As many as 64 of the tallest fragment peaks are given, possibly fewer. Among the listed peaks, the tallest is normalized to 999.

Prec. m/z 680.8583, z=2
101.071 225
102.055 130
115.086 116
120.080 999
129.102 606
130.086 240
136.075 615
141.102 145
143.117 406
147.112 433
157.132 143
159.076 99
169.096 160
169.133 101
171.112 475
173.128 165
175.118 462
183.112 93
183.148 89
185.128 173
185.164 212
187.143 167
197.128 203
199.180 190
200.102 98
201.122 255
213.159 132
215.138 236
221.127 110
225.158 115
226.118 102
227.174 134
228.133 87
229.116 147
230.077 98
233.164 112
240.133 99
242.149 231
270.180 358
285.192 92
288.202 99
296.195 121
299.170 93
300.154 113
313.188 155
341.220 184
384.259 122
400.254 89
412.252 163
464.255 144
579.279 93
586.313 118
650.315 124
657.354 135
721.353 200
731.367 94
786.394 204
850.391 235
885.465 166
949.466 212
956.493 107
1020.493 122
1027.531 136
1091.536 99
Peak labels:
y1: 147.112
y4: 464.255
y5: 579.279
y6: 650.315
y7: 721.353
y8: 850.391
y9: 949.466
y10: 1020.493
y11: 1091.536
b2: 171.112
b3: 270.180
b4: 341.220
b5: 412.252
y1-H2O: 129.102
y1-NH3: 130.086
y4-CH4SO: 400.254
y6-CH4SO: 586.313
y7-CH4SO: 657.354
y8-CH4SO: 786.394
y9-CH4SO: 885.465
y11-CH4SO: 1027.531
a2: 143.117
a5: 384.259
internal-VAA: 242.149
internal-AVE: 300.154
imm E: 102.055
Plausible peptides:
1) GLVAAVEAADAM(+15.99)VK	0.99
Theoretical neutral mass: 1359.7068 Da; Precursor error: -3.5 ppm; Explained intensity: 45%; Bond coverage: 10 of 13; Observed mass: 1359.702 Da; Residues the ladder does not order: G1-L2, A11-V13

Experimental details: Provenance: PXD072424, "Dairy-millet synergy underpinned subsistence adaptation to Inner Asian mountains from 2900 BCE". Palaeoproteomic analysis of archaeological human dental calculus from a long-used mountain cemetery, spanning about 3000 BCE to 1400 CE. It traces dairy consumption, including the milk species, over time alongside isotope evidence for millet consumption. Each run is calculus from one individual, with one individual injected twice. Experimental condition: organism: Homo sapiens; material: dental calculus; extract: EDTA demineralization, FASP tryptic digest. The sample was digested using trypsin. Analysis was carried out on Q Exactive HF.